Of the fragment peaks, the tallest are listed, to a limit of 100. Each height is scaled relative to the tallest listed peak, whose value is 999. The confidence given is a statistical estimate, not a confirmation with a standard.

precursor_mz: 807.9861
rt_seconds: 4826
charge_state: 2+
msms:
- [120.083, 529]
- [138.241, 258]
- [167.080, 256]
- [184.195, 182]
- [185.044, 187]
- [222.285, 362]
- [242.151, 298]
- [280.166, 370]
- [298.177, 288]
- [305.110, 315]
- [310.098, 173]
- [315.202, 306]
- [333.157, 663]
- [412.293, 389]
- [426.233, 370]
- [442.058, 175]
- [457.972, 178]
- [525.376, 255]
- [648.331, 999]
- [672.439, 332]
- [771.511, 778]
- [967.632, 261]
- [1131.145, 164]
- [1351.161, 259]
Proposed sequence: KAIVIFVPVPSLQGF
How sure: probable
Modified residues: none
Theoretical neutral mass: 1613.9545 Da
Bonds covered: 5 of 14
Organism: Sordaria macrospora
Precursor neutral mass: 1613.958 Da
Termini: one end was not made by the enzyme
Residues whose order the peaks leave open: K1-V4, P8-V9, P10-F15
Peaks accounted for:
- 648.331: y6+
- 412.293: b4+
- 525.376: b5+
- 672.439: b6+
- 771.511: b7+
- 967.632: b9+
- 333.157: y3-H2O+
- 242.151: internal LQ
- 280.166: internal PSL-H2O
- 298.177: internal PSL
- 426.233: internal PSLQ
- 120.083: imm. F

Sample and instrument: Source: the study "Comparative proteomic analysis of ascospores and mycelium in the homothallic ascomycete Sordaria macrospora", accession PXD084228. The sample under study is from Sordaria macrospora. Digestion: trypsin. How were the spectra acquired? On Q Exactive HF, using HCD.